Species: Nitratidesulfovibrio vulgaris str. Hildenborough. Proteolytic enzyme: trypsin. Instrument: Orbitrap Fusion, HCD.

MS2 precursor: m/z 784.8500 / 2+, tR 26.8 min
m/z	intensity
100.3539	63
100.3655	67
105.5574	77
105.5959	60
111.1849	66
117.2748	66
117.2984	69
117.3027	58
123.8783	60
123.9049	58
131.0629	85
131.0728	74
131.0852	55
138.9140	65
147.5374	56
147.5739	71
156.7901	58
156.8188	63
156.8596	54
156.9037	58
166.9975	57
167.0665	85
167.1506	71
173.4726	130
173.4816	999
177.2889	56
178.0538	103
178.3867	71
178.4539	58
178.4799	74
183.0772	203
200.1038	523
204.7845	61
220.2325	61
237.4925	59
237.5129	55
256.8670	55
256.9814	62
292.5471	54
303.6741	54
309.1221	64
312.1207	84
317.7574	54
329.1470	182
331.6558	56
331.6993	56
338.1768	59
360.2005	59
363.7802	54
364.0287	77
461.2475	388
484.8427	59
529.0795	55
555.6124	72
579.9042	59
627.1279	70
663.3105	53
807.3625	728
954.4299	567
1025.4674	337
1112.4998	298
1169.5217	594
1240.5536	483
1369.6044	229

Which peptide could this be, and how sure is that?
AQEAGSAFGSSDTGAGR (prob. 99%)

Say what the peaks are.
y(9) 807.3625, y(13) 1169.5217, y(10) 954.4299, b(2) 200.1038, y(14) 1240.5536, y(5) 461.2475, y(11) 1025.4674, y(12) 1112.4998, y(15) 1369.6044, b(2)-NH3 183.0772, b(3) 329.1470, b(3)-NH3 312.1207, y(4) 360.2005, y(7) 663.3105

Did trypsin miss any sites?
No missed cleavages.

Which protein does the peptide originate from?
Arginine--tRNA ligase (argS, Q72CN5), residues 100 to 116.

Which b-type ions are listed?
b2 and b3.

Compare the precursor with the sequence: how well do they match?
Compared with the calculated m/z (784.8504), the error amounts to -0.5 ppm.